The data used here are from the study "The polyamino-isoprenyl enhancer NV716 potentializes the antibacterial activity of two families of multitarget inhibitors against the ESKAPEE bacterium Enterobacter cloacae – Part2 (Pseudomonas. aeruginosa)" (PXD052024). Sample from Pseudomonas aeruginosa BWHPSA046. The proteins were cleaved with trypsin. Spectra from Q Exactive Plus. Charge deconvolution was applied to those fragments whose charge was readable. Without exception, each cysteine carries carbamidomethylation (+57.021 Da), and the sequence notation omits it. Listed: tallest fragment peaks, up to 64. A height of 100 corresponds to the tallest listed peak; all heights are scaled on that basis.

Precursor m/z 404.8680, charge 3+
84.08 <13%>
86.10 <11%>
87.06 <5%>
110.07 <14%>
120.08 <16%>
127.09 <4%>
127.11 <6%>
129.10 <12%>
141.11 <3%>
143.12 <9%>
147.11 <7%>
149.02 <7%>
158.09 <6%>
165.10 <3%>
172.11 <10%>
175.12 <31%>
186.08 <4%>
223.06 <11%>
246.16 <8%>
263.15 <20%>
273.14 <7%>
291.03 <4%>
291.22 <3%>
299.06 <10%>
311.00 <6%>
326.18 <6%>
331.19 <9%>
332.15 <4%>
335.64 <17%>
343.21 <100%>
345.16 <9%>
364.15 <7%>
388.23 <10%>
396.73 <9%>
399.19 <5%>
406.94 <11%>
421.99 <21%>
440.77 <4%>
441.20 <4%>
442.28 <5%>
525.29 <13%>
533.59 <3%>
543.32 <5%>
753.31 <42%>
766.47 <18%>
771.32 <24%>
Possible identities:
1. M(+15.99)RHDNTVPAR [very strong, 98%]
Modifications: oxidation on M1 | Theoretical neutral mass: 1211.5829 Da | Share of listed intensity explained: 51% | From protein: HTH-type transcriptional regulator YdcR (ydcR, A0A077SY34) | Observed mass: 1211.582 Da | Residues whose order the peaks leave open: M1-H3, D4-N5
Fragment matches: Imm-N 87.06, Imm-H 110.07, y1-NH3 158.09, y3^2+ 172.11, y1 175.12, y2 246.16, y3-NH3 326.18, b5^2+ 335.64, y3 343.21, parent-NH3^3+ 399.19, b3 441.20, y4 442.28, y5 543.32, b6-H2O 753.31, b6 771.32